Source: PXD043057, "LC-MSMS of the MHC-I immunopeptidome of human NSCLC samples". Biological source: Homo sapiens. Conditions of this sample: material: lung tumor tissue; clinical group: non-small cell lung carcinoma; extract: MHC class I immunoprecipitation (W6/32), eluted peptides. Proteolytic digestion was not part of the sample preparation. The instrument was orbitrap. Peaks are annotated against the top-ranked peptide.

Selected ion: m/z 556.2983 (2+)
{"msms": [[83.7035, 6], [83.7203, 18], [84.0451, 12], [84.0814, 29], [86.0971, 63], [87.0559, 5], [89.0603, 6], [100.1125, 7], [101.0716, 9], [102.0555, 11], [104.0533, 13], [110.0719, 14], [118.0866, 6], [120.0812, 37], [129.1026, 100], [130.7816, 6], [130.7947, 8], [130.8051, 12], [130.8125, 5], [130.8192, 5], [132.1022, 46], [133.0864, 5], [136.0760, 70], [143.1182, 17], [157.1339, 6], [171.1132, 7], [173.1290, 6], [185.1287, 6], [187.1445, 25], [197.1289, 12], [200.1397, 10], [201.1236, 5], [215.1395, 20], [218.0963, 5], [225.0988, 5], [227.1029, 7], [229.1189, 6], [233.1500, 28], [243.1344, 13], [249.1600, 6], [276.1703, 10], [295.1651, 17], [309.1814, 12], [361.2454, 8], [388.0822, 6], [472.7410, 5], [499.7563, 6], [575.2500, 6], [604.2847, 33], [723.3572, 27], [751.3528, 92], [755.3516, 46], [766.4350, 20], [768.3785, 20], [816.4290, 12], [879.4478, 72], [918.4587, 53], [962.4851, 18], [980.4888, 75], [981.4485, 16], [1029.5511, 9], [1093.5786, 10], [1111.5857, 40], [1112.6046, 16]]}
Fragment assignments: [(132.1022, "y1"), (233.1500, "y2"), (361.2454, "y3"), (604.2847, "b5"), (751.3528, "b6"), (879.4478, "b7"), (980.4888, "b8"), (215.1395, "y2-H2O"), (962.4851, "b8-H2O"), (87.0559, "a1"), (723.3572, "a6"), (1111.5857, "prec"), (84.0814, "immonium K-NH3"), (86.0971, "immonium L/I"), (120.0812, "immonium F")]
Assignment: NRDAFFKTL
Confidence: 0.99
Molecular formula: C51H78N14O14
Precursor error: -0.1 ppm
Share of listed intensity explained: 45%
Backbone bonds with an ion: 4 of 8
Measured neutral mass: 1110.582 Da
Residues whose order the peaks leave open: N1-F5